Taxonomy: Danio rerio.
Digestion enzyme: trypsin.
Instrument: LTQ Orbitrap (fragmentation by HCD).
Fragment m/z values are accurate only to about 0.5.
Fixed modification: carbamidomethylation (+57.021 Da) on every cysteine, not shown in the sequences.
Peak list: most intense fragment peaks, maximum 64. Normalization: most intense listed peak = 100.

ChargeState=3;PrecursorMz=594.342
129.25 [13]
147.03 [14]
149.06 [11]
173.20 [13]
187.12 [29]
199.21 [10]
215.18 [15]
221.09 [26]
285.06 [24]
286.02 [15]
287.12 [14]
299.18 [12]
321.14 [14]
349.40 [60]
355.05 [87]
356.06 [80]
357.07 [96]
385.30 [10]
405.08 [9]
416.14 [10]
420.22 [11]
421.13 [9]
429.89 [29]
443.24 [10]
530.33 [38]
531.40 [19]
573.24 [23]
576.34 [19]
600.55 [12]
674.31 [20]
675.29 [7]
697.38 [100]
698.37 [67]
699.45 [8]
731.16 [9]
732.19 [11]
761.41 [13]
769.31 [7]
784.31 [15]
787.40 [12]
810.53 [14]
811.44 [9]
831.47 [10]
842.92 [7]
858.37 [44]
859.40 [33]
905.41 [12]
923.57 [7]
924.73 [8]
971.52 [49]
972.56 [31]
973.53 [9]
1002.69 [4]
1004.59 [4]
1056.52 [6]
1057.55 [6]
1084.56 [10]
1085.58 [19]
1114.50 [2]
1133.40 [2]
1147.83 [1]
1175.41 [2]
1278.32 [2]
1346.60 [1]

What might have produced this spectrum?
RVCEEIAIIPSKPLR (almost certain)

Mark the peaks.
  385.30 y3
  600.55 y5
  697.38 y6
  349.40 y6²⁺
  810.53 y7
  923.57 y8
  416.14 b3
  674.31 b5
  787.40 b6
  858.37 b7
  429.89 b7²⁺
  971.52 b8
  1084.56 b9
  769.31 b6-H2O
  1056.52 a9
  675.29 b5 M+1
  811.44 y7 M+1
  972.56 b8 M+1

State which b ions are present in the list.
b3, b5, b6, b7, b8 and b9.